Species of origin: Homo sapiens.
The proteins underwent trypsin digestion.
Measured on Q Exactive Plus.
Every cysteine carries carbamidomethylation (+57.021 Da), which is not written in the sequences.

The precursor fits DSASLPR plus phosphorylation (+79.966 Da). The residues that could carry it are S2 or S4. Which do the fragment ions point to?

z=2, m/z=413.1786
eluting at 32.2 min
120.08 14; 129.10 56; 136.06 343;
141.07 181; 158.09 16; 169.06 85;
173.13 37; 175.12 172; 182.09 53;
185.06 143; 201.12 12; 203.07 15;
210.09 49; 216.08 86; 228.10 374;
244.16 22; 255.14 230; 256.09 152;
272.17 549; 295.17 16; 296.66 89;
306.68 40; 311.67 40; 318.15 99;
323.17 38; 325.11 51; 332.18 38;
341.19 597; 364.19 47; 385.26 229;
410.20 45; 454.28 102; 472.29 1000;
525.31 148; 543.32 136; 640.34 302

Position of the modification: S2. Written out: DS[Phospho]ASLPR. On the basis of y4 at 472.29 and y5 at 543.32, the site that fits is S2, not S4.

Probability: 0.99
Fragment annotation: 175.12 = y1; 272.17 = y2; 385.26 = y3; 472.29 = y4; 543.32 = y5; 158.09 = y1-NH3; 255.14 = y2-NH3; 454.28 = y4-H2O; 525.31 = y5-H2O; 306.68 = y6-H3PO4²⁺; 185.06 = b2-H3PO4; 256.09 = b3-H3PO4; 364.19 = prec-H3PO4²⁺; 173.13 = SL-CO internal; 201.12 = SL internal